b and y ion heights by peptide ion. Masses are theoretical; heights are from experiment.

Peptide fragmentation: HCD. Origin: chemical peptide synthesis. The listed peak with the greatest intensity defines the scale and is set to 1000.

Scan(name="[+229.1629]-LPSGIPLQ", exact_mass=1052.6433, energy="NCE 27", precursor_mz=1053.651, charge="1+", mass=[794.497, 711.404, 614.351, 584.361, 527.339, 470.297, 440.307, 343.254, 260.160], I=[100, 1000, 20, 120, 130, 40, 30, 290, 20], ann=["b6+", "y7+", "y6+", "b4+", "b3+", "y4+", "b2+", "b1+", "y2+"])

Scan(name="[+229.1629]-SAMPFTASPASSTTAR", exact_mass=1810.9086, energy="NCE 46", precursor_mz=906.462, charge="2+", mass=[1293.643, 1196.591, 1049.522, 1022.518, 948.474, 935.486, 877.437, 864.449, 790.405, 763.401, 693.353, 622.315, 616.333, 535.283, 519.280, 448.251, 388.239, 347.204, 317.202, 246.156, 175.119], I=[30, 10, 20, 20, 30, 30, 30, 40, 70, 100, 20, 30, 30, 30, 560, 30, 950, 40, 1000, 70, 340], ann=["y13+", "y12+", "y11+", "b8+", "y10+", "b7+", "y9+", "b6+", "y8+", "b5+", "y7+", "y6+", "b4+", "y5+", "b3+", "y4+", "b2+", "y3+", "b1+", "y2+", "y1+"])

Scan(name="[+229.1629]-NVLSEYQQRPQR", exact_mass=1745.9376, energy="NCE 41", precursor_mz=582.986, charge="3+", mass=[1191.587, 1104.554, 1063.562, 975.512, 935.504, 812.449, 786.920, 772.440, 702.373, 674.365, 652.839, 643.398, 596.297, 556.366, 488.260, 443.282, 406.728, 400.230, 344.213, 342.699, 303.178, 175.119], I=[93, 31, 52, 41, 155, 62, 155, 722, 124, 52, 113, 485, 72, 567, 443, 1000, 41, 784, 649, 31, 62, 825], ann=["y9+", "y8+", "b7+", "y7+", "b6+", "y6+", "b11++", "b5+", "y11++", "b9++", "y10++", "b4+", "y9++", "b3+", "y7++", "b2+", "y6++", "y3+", "b1+", "y5++", "y2+", "y1+"])

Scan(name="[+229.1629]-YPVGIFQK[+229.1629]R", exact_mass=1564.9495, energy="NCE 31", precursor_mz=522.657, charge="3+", mass=[1173.731, 1076.678, 977.609, 906.529, 807.504, 759.460, 696.426, 646.376, 589.355, 587.369, 490.286, 489.308, 393.234, 330.721, 175.119], I=[50, 20, 50, 30, 30, 210, 230, 350, 40, 1000, 20, 40, 280, 10, 140], ann=["y8+", "y7+", "y6+", "b6+", "y4+", "b5+", "b8++", "b4+", "b3+", "y8++", "b2+", "y6++", "b1+", "y3++", "y1+"])

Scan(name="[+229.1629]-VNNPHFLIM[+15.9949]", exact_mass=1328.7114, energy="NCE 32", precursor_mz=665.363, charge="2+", mass=[1051.589, 938.505, 791.436, 773.401, 654.377, 582.840, 557.324, 539.290, 526.298, 469.756, 443.282, 396.222, 392.221, 329.239, 279.137, 166.053], I=[40, 80, 210, 20, 70, 140, 410, 30, 670, 1000, 50, 920, 30, 20, 120, 110], ann=["b7+", "b6+", "b5+", "y6+", "b4+", "b8++", "b3+", "y4+", "b7++", "b6++", "b2+", "b5++", "y3+", "b1+", "y2+", "y1+"])

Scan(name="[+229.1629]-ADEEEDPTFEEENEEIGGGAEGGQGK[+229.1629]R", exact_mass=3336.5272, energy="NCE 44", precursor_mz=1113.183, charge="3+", mass=[1521.643, 1444.771, 1392.600, 1315.728, 1263.558, 1202.644, 1145.622, 1116.489, 1031.579, 1015.442, 960.542, 918.389, 831.500, 803.362, 774.478, 717.457, 674.319, 658.368, 601.826, 589.398, 545.277, 532.377, 416.234, 301.207, 175.119], I=[10, 20, 10, 70, 20, 160, 40, 110, 20, 40, 20, 1000, 110, 250, 20, 10, 280, 20, 20, 30, 230, 10, 420, 120, 100], ann=["b11+", "y13+", "b10+", "y12+", "b9+", "y11+", "y10+", "b8+", "y8+", "b7+", "y7+", "b6+", "y6+", "b5+", "y5+", "y4+", "b4+", "y12++", "y11++", "y3+", "b3+", "y2+", "b2+", "b1+", "y1+"])

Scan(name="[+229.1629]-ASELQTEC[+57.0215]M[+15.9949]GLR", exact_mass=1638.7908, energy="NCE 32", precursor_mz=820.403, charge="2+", mass=[1465.686, 1352.602, 1339.598, 1295.581, 1148.546, 1123.523, 1010.439, 988.515, 882.381, 859.472, 758.425, 652.291, 630.366, 517.282, 388.239, 345.224, 301.207, 288.203, 175.119], I=[149, 103, 241, 46, 402, 184, 126, 828, 184, 356, 770, 253, 621, 1000, 310, 264, 862, 80, 644], ann=["b11+", "b10+", "y11+", "b9+", "b8+", "y9+", "y8+", "b7+", "y7+", "b6+", "b5+", "y5+", "b4+", "b3+", "b2+", "y3+", "b1+", "y2+", "y1+"])